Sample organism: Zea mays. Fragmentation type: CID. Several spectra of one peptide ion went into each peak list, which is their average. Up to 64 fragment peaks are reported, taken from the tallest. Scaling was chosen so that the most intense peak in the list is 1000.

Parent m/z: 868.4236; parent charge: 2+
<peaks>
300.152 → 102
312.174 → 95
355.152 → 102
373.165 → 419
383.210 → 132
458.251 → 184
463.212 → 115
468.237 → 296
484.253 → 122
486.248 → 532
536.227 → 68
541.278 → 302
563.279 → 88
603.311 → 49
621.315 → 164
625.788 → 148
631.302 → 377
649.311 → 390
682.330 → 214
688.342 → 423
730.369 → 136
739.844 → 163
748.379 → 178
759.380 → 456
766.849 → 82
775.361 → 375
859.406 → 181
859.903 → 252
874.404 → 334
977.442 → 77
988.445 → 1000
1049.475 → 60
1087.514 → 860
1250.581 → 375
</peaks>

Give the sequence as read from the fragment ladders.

With a charge of 2+, the precursor at m/z 868.4236 amounts to 1734.833 Da as a neutral molecule.

y ions read from the C-terminal end; the starting point is water plus a proton (19.018):
y2 312.174: +293.156 = a gap that may be H + R (this step gives no order)
y3 383.210: +71.036 = A
y4 484.253: +101.043 = T
y5 541.278: +57.025 = G
y6 688.342: +147.064 = F
y7 759.380: +71.038 = A
y8 874.404: +115.024 = D
y9 988.445: +114.041 = N
y10 1087.514: +99.069 = V
y11 1250.581: +163.067 = Y
From the final y ion to the whole peptide (MH+): 485.26 = an unresolved gap

From a start of one proton (1.007), the b ions read from the N-terminal end:
b 373.165: +372.158 = a gap consistent with W + W
b 486.248: +113.083 = L/I
b 649.311: +163.063 = Y
b 748.379: +99.068 = V
b 977.442: +229.063 = a gap that may be D + N (this step gives no order)

Putting the steps together: <gap 372.158>LYVNDAFGTA<gap 293.156>. This is not a full sequence. L is written for L/I.

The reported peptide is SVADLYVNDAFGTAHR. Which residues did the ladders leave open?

372.158: SVAD, 372.164 by calculation
293.156: HR, 293.160 by calculation
Whole peptide: calculated 1734.833 Da, measured 1734.833.

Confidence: 0.99
Annotation:
int. ADL	300.152
y2	312.174
b4-H2O	355.152
b4	373.165
y3	383.210
a5	458.251
int. ADLY	463.212
b5-H2O	468.237
y4	484.253
b5	486.248
y5	541.278
a6	621.315
y11 2+	625.788
b6-H2O	631.302
b6	649.311
y12 2+	682.330
y6	688.342
b7-H2O	730.369
y13 2+	739.844
b7	748.379
y7	759.380
y14-NH3 2+	766.849
y14 2+	775.361
precursor-H2O 2+	859.406
precursor-NH3 2+	859.903
y8	874.404
b9	977.442
y9	988.445
y10	1087.514
y11	1250.581